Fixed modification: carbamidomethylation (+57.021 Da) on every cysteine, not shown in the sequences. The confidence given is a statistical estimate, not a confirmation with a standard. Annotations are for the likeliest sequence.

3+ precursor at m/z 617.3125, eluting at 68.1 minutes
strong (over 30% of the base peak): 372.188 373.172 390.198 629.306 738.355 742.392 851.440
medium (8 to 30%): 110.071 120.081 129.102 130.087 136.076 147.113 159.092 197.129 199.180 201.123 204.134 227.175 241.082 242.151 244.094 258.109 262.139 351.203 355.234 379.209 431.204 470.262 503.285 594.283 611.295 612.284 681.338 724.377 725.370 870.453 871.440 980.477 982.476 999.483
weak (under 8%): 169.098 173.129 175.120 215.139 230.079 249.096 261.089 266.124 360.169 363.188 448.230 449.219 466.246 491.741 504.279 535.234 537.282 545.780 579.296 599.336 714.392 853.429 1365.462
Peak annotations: [(147.113, "y1"), (204.134, "y2"), (351.203, "y3"), (537.282, "y4"), (681.338, "y6"), (738.355, "y7"), (851.440, "y8"), (980.477, "y9"), (266.124, "b2"), (379.209, "b3"), (466.246, "b4"), (629.306, "b5"), (742.392, "b6"), (870.453, "b7"), (999.483, "b8"), (129.102, "y1-H2O"), (130.087, "y1-NH3"), (249.096, "b2-NH3"), (448.230, "b4-H2O"), (449.219, "b4-NH3"), (611.295, "b5-H2O"), (612.284, "b5-NH3"), (724.377, "b6-H2O"), (725.370, "b6-NH3"), (363.188, "b6-NH3++"), (853.429, "b7-NH3"), (982.476, "b8-NH3"), (491.741, "b8-NH3++"), (714.392, "a6"), (173.129, "int LS-CO"), (201.123, "int LS"), (242.151, "int LQ"), (258.109, "int QE"), (110.071, "immonium H"), (120.081, "immonium F"), (136.076, "immonium Y"), (159.092, "immonium W")]
Peptide: QHLSYLQEIGSGWFGK
Probability correct: 99%
Modified residues: none
Chemical formula: C86H124N22O24
Theoretical neutral mass: 1848.9159 Da
Matched intensity: 64%
Backbone bonds with an ion: 13 of 15
Precursor neutral mass: 1848.916 Da
Order not shown by the fragments: Q1-H2, S11-G12

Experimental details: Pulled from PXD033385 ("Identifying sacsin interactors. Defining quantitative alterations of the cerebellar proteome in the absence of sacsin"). Species in the dataset: Homo sapiens and Mus musculus. Conditions of this sample: strain: C57BL/6; material: cerebellum; genotype: Sacs knockout; extract: whole tissue lysate (8 M urea); method: Orbitrap Exploris 480. Digestion of the proteins employed trypsin. How were the ions fragmented? By HCD.